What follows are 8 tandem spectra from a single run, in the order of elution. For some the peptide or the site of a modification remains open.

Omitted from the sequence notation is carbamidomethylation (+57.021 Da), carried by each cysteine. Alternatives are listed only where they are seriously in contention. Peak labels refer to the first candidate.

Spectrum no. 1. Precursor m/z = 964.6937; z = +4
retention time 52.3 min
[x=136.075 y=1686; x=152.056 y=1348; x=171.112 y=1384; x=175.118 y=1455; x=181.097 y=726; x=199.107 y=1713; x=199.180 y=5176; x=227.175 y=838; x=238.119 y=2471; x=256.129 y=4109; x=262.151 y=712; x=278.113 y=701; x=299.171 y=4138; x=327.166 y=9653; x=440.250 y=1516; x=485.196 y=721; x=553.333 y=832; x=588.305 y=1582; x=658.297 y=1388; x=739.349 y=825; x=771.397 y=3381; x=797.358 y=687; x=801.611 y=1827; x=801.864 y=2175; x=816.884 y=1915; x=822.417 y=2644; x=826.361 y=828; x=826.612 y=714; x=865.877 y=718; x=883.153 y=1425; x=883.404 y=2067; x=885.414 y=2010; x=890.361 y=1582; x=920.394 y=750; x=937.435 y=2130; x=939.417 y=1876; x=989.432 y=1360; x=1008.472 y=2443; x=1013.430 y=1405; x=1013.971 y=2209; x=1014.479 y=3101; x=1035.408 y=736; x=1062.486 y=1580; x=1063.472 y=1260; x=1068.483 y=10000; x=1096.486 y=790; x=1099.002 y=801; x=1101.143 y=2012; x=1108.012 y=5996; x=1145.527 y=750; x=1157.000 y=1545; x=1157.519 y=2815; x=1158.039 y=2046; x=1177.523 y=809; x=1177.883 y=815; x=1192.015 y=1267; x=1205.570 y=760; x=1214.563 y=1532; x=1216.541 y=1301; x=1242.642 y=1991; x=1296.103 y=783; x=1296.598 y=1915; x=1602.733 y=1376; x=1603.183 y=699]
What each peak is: y1 +R 175.118 | y2 +S 262.151 | y8 920.394 | y9 +D 1035.408 | y16++ 865.877 | y19++ +GTH 1013.430 | y22++ +GMV 1157.000 | y31+++ 1101.143 | y34+++ +TGA 1177.523 | b2 +LI 227.175 | b6 553.333 | y6-H3PO4 588.305 | y8-H3PO4 822.417 | y9-H3PO4 937.435 | y10-H3PO4 1008.472 | y11-H3PO4 1145.527 | y16-H3PO4++ 816.884 | y17-H3PO4++ 885.414 | y20-H3PO4++ 1013.971 | y22-H3PO4++ 1108.012 | y24-H3PO4++ 1214.563 | y25-H3PO4++ 1296.103 | a2 199.180 | int(PTG-H2O) 238.119 | int(PTG) 256.129 | int(PTGA) 327.166 | int(PGSNE) 485.196 | Imm-Y 136.075 | y20-H3PO4++ iso1 1014.479 | y25-H3PO4++ iso1 1296.598
Ranked matches: {"LIPTGAPGSNEQYNVGMVGTHGLETSHADSFS[Phospho]GSISR isolated at M+2": 0.50, "LIPTGAPGSNEQYNVGMVGTHGLETSHADSFSGS[Phospho]ISR isolated at M+2": 0.35, "none of these": 0.15}
The fragments leave the site open.

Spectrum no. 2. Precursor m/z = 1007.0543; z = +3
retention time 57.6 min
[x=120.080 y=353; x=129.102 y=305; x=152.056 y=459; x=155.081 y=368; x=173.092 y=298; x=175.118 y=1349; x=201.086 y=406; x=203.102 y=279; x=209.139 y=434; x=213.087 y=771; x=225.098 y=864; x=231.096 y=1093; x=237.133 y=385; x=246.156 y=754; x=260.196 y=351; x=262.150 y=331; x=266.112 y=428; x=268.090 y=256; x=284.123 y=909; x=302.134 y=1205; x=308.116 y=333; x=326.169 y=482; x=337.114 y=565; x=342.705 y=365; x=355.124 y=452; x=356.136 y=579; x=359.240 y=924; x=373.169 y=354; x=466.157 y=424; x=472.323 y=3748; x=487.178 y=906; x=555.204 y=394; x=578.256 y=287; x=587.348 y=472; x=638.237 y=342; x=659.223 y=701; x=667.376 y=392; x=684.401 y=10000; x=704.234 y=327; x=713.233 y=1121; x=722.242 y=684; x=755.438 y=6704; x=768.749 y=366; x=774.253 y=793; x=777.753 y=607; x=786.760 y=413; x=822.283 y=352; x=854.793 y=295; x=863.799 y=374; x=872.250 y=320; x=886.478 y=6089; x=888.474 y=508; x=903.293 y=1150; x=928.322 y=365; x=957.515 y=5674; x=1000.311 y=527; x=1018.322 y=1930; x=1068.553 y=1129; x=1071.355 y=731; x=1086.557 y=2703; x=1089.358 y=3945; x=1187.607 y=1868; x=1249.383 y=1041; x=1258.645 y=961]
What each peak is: y1 +R 175.118 | y2 +A 246.156 | y3 +L 359.240 | y4 +I 472.323 | y5 +D 587.348 | y6 +P 684.401 | y6++ 342.705 | y7 +A 755.438 | y8 +M 886.478 | y9 +A 957.515 | y10 +E 1086.557 | y11 +T 1187.607 | y12 +A 1258.645 | b2 +HS 225.098 | b3 +M 356.136 | b4 +M 487.178 | b6 +GD 659.223 | b7 +D 774.253 | b8 +E 903.293 | b9 +D 1018.322 | b10 +A 1089.358 | b11 +C 1249.383 | y6-NH3 667.376 | y10-H2O 1068.553 | b9-H2O 1000.311 | b10-H2O 1071.355 | b15-H2O++ 872.250 | int(AT-H2O) 155.081 | int(AT) 173.092 | int(EA) 201.086 | int(TE-CO) 203.102 | int(PD) 213.087 | int(TE) 231.096 | int(APD) 284.123 | int(EAT) 302.134 | int(PDI) 326.169 | int(ATEA) 373.169
Ranked matches: {"HSMMGDDEDACSDT[Phospho]EATEAMAPDILAR": 0.55, "HSMMGDDEDACS[Phospho]DTEATEAMAPDILAR": 0.45}
The fragments leave the site open.

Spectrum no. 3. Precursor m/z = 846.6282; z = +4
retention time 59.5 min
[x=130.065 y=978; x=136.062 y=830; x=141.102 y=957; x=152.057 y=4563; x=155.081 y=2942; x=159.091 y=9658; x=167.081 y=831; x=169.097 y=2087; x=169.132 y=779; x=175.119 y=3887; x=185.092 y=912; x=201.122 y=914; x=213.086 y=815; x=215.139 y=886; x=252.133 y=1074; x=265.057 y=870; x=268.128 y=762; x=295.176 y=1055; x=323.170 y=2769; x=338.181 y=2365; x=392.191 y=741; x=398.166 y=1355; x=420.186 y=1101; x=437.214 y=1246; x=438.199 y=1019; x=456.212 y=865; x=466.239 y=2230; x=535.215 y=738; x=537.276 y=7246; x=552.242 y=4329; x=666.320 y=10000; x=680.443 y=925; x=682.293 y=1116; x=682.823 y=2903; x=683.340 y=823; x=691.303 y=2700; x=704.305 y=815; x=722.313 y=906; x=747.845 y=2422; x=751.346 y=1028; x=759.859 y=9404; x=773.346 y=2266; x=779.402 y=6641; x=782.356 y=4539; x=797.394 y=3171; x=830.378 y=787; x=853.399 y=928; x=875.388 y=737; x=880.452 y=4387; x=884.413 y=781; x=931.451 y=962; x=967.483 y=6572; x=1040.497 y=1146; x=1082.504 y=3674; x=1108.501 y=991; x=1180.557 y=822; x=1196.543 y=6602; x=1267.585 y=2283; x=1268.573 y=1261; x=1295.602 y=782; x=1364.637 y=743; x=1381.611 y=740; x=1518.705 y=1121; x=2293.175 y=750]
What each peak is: y1 +R 175.119 | y2 +Y 338.181 | y3 +Q 466.239 | y4 +A 537.276 | y5 +E 666.320 | y6 +L 779.402 | y7 +T 880.452 | y8 +S 967.483 | y9 +D 1082.504 | y10 +N 1196.543 | y11 +A 1267.585 | y12 +P 1364.637 | y12++ 682.823 | y14 +PG 1518.705 | y14++ 759.859 | b2 +S[Phospho]P 265.057 | y14-NH3++ 751.346 | b2-H3PO4 167.081 | b3-H3PO4 268.128 | int(PA-CO) 141.102 | int(PG) 155.081 | int(PA) 169.097 | int(SP) 185.092 | int(LS) 201.122 | int(TL) 215.139 | int(PGP) 252.133 | int(PGPA) 323.170 | int(PAND) 398.166 | int(PGPAN) 437.214 | int(PGPAND) 552.242 | Imm-W 159.091
Ranked matches: {"S[Phospho]PTTSPIYHNGQDLSWPGPANDSTLEAQYR isolated at M+1": 0.35, "SPTTS[Phospho]PIYHNGQDLSWPGPANDSTLEAQYR isolated at M+1": 0.30, "SPTTSPIYHN[Deamidated]GQDLS[Phospho]WPGPANDSTLEAQYR": 0.20, "none of these": 0.15}

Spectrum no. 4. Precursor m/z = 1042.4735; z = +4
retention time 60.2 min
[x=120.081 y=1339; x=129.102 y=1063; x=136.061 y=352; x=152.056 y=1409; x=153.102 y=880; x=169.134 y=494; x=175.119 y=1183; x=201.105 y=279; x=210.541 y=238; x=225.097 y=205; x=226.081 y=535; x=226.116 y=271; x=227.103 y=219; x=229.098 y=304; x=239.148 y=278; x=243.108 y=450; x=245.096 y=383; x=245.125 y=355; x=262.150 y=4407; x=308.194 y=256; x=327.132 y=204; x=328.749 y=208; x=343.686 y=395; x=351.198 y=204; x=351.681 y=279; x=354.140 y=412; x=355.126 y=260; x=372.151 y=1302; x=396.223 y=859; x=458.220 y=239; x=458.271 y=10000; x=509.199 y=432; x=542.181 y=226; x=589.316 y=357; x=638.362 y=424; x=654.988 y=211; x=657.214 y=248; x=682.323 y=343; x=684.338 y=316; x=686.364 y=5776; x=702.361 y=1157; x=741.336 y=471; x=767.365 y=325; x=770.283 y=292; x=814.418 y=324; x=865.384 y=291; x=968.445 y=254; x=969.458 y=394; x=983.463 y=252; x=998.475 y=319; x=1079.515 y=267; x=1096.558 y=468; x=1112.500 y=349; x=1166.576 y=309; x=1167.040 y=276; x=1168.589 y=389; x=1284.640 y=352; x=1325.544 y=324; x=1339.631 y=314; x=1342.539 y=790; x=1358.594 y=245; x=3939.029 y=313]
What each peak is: y1 +R 175.119 | y2 +S 262.150 | y4 +PV 458.271 | y5 +M 589.316 | y6 +P 686.364 | y6++ 343.686 | y7 +Q 814.418 | b2 +QN 243.108 | b3 +E 372.151 | b7 767.365 | y2-NH3 245.125 | y9-NH3 998.475 | b2-H2O 225.097 | b2-NH3 226.081 | b3-H2O 354.140 | b3-NH3 355.126 | b5-NH3 509.199 | int(PM-CO) 201.105 | int(QP) 226.116 | int(EP) 227.103 | int(PM) 229.098 | int(PPL) 308.194 | int(PGLQ) 396.223 | Imm-F 120.081
Ranked matches: {"QNEPGLQTEDVQKPPLQM[Oxidation]DNS[Phospho]VFLDDDSNQPMPVSR isolated at M+2": 0.60, "QNEPGLQTEDVQKPPLQM[Oxidation]DNSVFLDDDS[Phospho]NQPMPVSR isolated at M+2": 0.20, "QNEPGLQT[Phospho]EDVQKPPLQM[Oxidation]DNSVFLDDDSNQPMPVSR isolated at M+2": 0.05, "none of these": 0.15}
The fragments leave the site open.

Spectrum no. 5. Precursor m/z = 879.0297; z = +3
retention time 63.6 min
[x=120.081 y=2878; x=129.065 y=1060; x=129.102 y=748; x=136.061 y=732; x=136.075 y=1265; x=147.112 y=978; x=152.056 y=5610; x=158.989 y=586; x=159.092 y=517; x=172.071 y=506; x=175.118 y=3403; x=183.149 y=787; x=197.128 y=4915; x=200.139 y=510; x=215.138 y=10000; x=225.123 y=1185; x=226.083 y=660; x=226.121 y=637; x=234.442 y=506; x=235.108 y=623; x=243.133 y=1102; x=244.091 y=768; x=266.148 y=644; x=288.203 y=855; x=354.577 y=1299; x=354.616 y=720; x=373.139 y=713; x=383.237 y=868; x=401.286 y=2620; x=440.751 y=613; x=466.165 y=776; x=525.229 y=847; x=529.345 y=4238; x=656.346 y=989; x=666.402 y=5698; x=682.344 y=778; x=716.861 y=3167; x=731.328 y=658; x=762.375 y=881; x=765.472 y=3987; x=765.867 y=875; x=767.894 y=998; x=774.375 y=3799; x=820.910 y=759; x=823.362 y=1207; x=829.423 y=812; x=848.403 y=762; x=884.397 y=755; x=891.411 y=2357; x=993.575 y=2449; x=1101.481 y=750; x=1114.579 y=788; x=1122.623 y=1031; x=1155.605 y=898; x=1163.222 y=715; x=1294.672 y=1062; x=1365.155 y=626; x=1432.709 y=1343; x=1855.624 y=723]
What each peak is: y1 +R 175.118 | y2 +L 288.203 | y3 +L 401.286 | y4 +Q 529.345 | y5 +H 666.402 | y6 +V 765.472 | y6++ 383.237 | y7++ +D 440.751 | y8 +L 993.575 | y9 +E 1122.623 | y11 +GD 1294.672 | b2 +EI 243.133 | y12-H3PO4++ 682.344 | y14-H3PO4++ 823.362 | b2-H2O 225.123 | b5-H2O 525.229 | a2 215.138 | int(NG) 172.071 | int(EN-H2O) 226.083 | int(SF) 235.108 | int(EN) 244.091 | Imm-F 120.081
Ranked matches: {"EIENGNSFDS[Phospho]S[Phospho]GDELDVHQLLR isolated at M+1": 0.95}

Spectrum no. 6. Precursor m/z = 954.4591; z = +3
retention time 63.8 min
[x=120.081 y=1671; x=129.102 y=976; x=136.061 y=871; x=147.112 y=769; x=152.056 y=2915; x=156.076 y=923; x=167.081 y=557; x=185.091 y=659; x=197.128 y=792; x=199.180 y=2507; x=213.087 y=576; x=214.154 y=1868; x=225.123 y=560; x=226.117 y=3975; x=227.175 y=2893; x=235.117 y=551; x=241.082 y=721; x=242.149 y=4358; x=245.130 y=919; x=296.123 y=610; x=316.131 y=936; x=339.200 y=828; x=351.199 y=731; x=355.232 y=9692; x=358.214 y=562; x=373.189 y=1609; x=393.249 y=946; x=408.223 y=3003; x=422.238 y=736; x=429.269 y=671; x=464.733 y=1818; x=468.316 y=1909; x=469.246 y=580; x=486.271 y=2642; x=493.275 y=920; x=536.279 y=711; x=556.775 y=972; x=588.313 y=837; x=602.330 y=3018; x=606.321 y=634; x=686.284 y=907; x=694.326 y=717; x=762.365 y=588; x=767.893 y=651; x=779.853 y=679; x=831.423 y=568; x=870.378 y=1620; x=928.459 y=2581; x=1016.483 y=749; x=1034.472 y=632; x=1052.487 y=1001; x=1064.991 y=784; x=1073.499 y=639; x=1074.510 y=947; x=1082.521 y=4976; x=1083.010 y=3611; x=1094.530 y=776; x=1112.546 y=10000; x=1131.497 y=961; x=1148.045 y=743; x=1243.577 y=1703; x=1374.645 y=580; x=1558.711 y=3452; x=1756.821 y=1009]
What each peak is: y1 +K 147.112 | y3 +GF 351.199 | y4 +A 422.238 | y5 +A 493.275 | y9 928.459 | y9++ 464.733 | y11 +PS 1112.546 | y11++ 556.775 | y12 +M 1243.577 | y15 +PSM 1558.711 | y15++ 779.853 | y17 +PT 1756.821 | y21++ 1131.497 | b2 +IL 227.175 | b3 +Q 355.232 | b4 +L 468.316 | y1-H2O 129.102 | y11-H2O 1094.530 | y21-H3PO4++ 1082.521 | y22-H3PO4++ 1148.045 | a2 199.180 | int(PS-H2O) 167.081 | int(PS) 185.091 | int(LQ-CO) 214.154 | int(PQ) 226.117 | int(LQ) 242.149 | int(LM) 245.130 | int(PSM) 316.131 | int(PQL) 339.200 | int(QLM) 373.189 | int(LQLM) 486.271 | Imm-F 120.081
Ranked matches: {"ILQLMPQLS[Phospho]PTPSMMPSPNSHAAGFK isolated at M+1": 0.80, "ILQLMPQLSPT[Phospho]PSMMPSPNSHAAGFK isolated at M+1": 0.15}
The fragments leave the site open.

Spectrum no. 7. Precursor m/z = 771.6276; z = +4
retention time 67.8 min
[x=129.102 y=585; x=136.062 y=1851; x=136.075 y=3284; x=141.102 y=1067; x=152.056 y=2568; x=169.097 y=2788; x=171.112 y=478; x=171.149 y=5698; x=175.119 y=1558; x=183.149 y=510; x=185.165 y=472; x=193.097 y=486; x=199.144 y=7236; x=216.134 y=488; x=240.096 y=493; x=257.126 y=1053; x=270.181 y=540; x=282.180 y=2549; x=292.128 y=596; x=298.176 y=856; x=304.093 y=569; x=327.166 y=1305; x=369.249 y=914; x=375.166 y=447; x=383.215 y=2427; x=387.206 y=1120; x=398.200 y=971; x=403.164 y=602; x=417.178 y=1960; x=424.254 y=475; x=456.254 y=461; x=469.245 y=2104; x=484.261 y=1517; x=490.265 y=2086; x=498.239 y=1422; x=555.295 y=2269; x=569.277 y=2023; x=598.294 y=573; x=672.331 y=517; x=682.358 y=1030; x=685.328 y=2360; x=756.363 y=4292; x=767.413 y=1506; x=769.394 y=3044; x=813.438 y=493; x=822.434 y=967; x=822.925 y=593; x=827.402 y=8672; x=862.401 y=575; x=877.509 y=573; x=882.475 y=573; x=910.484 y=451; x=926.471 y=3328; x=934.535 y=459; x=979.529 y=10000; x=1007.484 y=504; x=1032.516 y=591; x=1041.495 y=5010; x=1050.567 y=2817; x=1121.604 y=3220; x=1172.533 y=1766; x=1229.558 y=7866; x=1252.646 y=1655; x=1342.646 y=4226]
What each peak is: y1 +R 175.119 | y3 +AH 383.215 | y4 +D 498.239 | y5 +A 569.277 | y6 +L 682.358 | y7 +S 769.394 | y8 +L 882.475 | y9 +P 979.529 | y9++ 490.265 | y10 +A 1050.567 | y11 +A 1121.604 | y12 +M 1252.646 | y15++ +PAL 767.413 | b2 +SK 216.134 | b5++ +SLS[Phospho] 292.128 | y16-H2O++ 822.434 | y16-NH3++ 822.925 | b7-H3PO4++ 375.166 | b8-H3PO4 862.401 | b10-H3PO4 1032.516 | b11-H3PO4++ 598.294 | int(PAL) 282.180 | int(PLS) 298.176 | int(ALMA) 387.206 | int(PALMA) 484.261 | int(PALMAA) 555.295 | Imm-Y 136.075
Ranked matches: {"SKSLS[Phospho]PS[Phospho]LLGYQQPALMAAPLSLADAHR isolated at M+1": 0.35, "SKS[Phospho]LS[Phospho]PSLLGYQQPALMAAPLSLADAHR isolated at M+1": 0.30, "SKS[Phospho]LSPS[Phospho]LLGYQQPALMAAPLSLADAHR isolated at M+1": 0.15, "S[Phospho]KSLS[Phospho]PSLLGYQQPALMAAPLSLADAHR isolated at M+1": 0.05}
The fragments leave the site open.

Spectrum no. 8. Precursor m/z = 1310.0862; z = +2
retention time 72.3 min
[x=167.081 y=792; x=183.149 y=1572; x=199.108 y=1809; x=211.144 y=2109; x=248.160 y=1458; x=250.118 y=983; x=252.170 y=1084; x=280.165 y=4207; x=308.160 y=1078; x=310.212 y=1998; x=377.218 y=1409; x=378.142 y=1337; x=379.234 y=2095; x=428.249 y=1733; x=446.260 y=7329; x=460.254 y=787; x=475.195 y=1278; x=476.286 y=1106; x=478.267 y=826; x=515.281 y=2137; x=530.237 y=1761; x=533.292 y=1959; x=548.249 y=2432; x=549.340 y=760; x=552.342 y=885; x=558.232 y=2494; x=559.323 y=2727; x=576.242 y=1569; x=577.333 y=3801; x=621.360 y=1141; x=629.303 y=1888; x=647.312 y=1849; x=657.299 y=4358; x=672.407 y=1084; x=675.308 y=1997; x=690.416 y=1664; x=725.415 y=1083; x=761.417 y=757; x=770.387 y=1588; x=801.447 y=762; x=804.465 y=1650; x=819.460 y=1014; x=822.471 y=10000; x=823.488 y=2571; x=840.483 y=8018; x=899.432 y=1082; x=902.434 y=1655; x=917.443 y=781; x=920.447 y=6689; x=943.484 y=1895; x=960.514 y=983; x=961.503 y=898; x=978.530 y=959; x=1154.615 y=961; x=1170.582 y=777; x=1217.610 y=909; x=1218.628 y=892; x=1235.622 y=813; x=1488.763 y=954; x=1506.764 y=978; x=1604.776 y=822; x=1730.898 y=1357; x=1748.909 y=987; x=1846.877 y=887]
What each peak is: y2 +TK 248.160 | y4 +PT 446.260 | y8 920.447 | b2 +TP 199.108 | b5 +S[Phospho]PL 576.242 | b6 +V 675.308 | b8 +LE 917.443 | y4-H2O 428.249 | y5-H3PO4 515.281 | y7-H3PO4 725.415 | y8-H3PO4 822.471 | y8-H2O 902.434 | y17-H3PO4 1846.877 | b5-H3PO4 478.267 | b5-H2O 558.232 | b6-H3PO4 577.333 | b6-H2O 657.299 | b7-H3PO4 690.416 | b7-H2O 770.387 | b8-H3PO4 819.460 | b8-H2O 899.432 | b11-H2O 1170.582 | a5 548.249 | a6 647.312 | int(PL-CO) 183.149 | int(PL) 211.144 | int(PLV) 310.212 | int(S[Phospho]PL) 378.142 | int(PS[Phospho]PL) 475.195 | int(PLVLE) 552.342
Ranked matches: {"TPS[Phospho]PLVLEGTIEQSS[Phospho]PPLS[Phospho]PTTK": 0.55, "TPS[Phospho]PLVLEGT[Phospho]IEQSSPPLS[Phospho]PTTK": 0.15, "TPS[Phospho]PLVLEGTIEQS[Phospho]SPPLS[Phospho]PTTK": 0.15, "none of these": 0.15}
The fragments leave the site open.

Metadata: Organism(s): Homo sapiens. The sample: material: cancer cell line. The protease used was trypsin. Instrument: Q Exactive Plus (fragmentation by HCD).